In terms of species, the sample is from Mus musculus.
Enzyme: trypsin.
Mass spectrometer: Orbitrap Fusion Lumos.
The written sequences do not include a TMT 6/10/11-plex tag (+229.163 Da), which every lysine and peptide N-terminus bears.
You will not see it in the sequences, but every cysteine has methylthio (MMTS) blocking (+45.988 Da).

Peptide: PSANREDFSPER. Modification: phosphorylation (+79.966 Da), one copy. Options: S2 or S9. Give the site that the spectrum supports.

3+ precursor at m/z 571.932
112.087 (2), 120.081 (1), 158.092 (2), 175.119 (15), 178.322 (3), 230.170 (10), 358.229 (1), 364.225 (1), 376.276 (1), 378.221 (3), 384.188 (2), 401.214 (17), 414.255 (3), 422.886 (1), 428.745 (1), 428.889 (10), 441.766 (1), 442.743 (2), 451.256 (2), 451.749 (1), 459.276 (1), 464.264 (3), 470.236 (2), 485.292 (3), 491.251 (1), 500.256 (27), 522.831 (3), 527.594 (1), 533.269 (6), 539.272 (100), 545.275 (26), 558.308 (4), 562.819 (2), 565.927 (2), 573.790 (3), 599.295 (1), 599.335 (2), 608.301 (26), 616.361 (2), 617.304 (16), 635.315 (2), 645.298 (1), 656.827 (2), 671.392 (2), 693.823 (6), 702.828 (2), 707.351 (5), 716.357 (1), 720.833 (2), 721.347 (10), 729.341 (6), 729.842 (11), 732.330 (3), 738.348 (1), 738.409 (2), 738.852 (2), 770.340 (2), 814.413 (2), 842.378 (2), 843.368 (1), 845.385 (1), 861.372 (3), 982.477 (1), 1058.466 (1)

The modification is placed on S9, which gives PSANREDFS[+79.9663]PER. b2+ at 414.255, b3+ at 485.292 and b7++ at 500.256 can be explained by S9 but not by S2.

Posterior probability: 99%
Labelled peaks: 539.272 -> precursor-H3PO4+++, 500.256 -> b7++, 608.301 -> b9-H3PO4++, 401.214 -> y3+, 617.304 -> y5-H3PO4+, 175.119 -> y1+, 230.170 -> cleaved tag, 721.347 -> b11-H3PO4++, 732.330 -> y6-H3PO4+, 485.292 -> b3+, 414.255 -> b2+, 573.790 -> b8++, 861.372 -> y7-H3PO4+, 378.221 -> b5++, 599.335 -> b4+, 738.409 -> b5-NH3+, 384.188 -> y3-NH3+, 470.236 -> y4-H3PO4+, 158.092 -> y1-NH3+, 112.087 -> imm. R-NH3, 442.743 -> b6++, 770.340 -> b11++, 565.927 -> precursor-H2O+++, 656.827 -> b10-H3PO4++, 982.477 -> b7-NH3+, 120.081 -> imm. F, 491.251 -> b7-H2O++, 645.298 -> y11-H3PO4++